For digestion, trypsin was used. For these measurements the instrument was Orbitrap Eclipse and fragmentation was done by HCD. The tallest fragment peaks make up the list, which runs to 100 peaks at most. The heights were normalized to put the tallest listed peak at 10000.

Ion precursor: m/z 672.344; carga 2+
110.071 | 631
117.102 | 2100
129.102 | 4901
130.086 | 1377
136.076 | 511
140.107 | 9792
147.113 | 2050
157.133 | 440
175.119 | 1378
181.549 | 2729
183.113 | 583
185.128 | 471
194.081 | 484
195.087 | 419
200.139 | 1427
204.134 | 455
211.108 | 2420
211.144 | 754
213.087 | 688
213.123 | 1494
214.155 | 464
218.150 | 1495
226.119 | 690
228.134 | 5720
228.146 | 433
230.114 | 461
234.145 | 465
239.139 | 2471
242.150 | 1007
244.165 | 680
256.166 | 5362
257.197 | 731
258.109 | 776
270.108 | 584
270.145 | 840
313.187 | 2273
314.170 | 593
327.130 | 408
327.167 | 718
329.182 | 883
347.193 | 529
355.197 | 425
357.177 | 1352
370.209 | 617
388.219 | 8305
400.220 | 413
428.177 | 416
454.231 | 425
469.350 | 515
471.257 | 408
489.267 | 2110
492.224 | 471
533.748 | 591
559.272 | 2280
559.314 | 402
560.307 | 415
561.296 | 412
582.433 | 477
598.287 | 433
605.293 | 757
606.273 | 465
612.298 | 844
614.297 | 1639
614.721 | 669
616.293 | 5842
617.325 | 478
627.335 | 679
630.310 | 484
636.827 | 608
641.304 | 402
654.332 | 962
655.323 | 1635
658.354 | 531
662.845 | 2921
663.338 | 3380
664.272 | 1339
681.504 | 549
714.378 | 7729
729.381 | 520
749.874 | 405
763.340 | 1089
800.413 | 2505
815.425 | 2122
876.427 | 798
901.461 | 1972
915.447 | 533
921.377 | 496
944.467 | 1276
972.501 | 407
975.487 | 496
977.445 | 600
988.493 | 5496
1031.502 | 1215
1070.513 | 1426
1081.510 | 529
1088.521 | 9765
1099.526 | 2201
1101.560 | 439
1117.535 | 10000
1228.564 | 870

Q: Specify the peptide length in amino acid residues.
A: Residues: 14.

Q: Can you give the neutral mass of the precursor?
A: M = (m/z − 1.00728) × 2 = 1342.673 Da.

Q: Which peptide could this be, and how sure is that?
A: {"AK(prop)GSETPGATPGSK": "90%"}

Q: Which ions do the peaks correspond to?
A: y1 = 147.11, y2 = 234.15, y4 = 388.22, y5 = 489.27, y6 = 560.31, y7 = 617.33, y8 = 714.38, y9 = 815.43, y10 = 944.47, y11 = 1031.50, y12 = 1088.52, y13++ = 636.83, b2 = 256.17, b3 = 313.19, b4 = 400.22, b6 = 630.31, y1-H2O = 129.10, y1-NH3 = 130.09, y4-H2O = 370.21, y5-H2O = 471.26, y12-H2O = 1070.51, b2-NH3 = 239.14, b6-H2O = 612.30, parent-H2O++ = 663.34, internal PGA = 226.12, internal GAT = 230.11, internal ATP = 270.15, internal TPGA = 327.17, internal K(prop)GS = 329.18

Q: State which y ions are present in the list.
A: y1, y2, y4, y5, y6, y7, y8, y9, y10, y11, y12 and y13.

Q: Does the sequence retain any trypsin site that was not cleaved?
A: Zero.